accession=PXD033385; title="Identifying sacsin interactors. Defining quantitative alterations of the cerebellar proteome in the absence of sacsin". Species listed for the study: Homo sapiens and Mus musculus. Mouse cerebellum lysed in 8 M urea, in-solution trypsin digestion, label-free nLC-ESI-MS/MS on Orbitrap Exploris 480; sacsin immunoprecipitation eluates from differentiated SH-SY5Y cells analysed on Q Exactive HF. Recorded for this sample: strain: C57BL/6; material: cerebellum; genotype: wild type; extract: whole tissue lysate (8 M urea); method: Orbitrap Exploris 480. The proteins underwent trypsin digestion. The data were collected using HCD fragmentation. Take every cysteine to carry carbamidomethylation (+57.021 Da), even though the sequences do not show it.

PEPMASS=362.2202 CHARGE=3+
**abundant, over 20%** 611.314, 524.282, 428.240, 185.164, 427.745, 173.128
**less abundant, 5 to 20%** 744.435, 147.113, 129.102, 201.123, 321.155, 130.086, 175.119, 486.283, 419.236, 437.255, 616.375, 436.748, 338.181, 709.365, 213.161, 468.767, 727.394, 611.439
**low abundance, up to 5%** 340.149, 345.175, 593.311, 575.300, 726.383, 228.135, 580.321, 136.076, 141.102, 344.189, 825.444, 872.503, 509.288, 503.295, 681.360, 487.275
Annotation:
  147.113 y1
  503.295 y4
  616.375 y5
  744.435 y6
  872.503 y7
  436.748 y7++
  486.283 y8++
  213.161 b2
  129.102 y1-H2O
  130.086 y1-NH3
  427.745 y7-H2O++
  428.240 y7-NH3++
  185.164 a2
Proposed peptides:
1. LVQQLRAEK (confidence 99%)
Modifications: none
Formula: C47H85N15O14
Monoisotopic mass: 1083.6400 Da
Mass error: -1.2 ppm
Intensity explained: 39%
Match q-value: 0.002
Neutral mass: 1083.639 Da
Order not shown by the fragments: R6-E8